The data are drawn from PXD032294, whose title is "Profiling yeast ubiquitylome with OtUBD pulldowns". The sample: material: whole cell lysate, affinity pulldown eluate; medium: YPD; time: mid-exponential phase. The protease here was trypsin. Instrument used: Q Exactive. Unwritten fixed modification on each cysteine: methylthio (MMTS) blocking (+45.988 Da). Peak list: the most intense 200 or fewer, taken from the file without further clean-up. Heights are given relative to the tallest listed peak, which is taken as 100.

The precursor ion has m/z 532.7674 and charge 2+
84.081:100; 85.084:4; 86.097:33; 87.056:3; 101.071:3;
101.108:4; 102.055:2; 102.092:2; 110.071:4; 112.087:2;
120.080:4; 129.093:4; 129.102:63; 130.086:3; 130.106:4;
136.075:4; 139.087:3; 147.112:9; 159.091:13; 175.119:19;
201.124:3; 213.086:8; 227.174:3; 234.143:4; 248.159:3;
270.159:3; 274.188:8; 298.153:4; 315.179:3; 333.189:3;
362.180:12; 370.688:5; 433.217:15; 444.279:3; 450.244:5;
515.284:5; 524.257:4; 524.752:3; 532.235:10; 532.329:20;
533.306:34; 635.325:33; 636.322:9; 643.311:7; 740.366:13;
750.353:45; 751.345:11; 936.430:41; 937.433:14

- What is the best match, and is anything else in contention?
  KWDGQQFR (secure, 99%)

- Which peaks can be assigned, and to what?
  84.08 → immonium K-NH3
750.35 → y6
936.43 → y7
635.33 → y5
175.12 → y1
433.22 → y3-NH3
937.43 → y7 M+1
159.09 → immonium W
636.32 → y5 M+1
450.24 → y3
101.11 → a1
524.26 → precursor-NH3^2+
85.08 → immonium K-NH3 M+1
298.15 → b2-NH3
120.08 → immonium F
101.07 → immonium Q
315.18 → b2
112.09 → immonium R-NH3

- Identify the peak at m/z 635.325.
  The ion at m/z 635.325 is y5, corresponding to the last 5 residues (GQQFR), charge 1+.

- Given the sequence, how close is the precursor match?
  The error is +0.3 ppm relative to the theoretical m/z of 532.7672.

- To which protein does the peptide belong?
  ATP-dependent RNA helicase DOB1 (MTR4, P47047), residues 523 to 530.

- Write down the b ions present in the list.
  b2.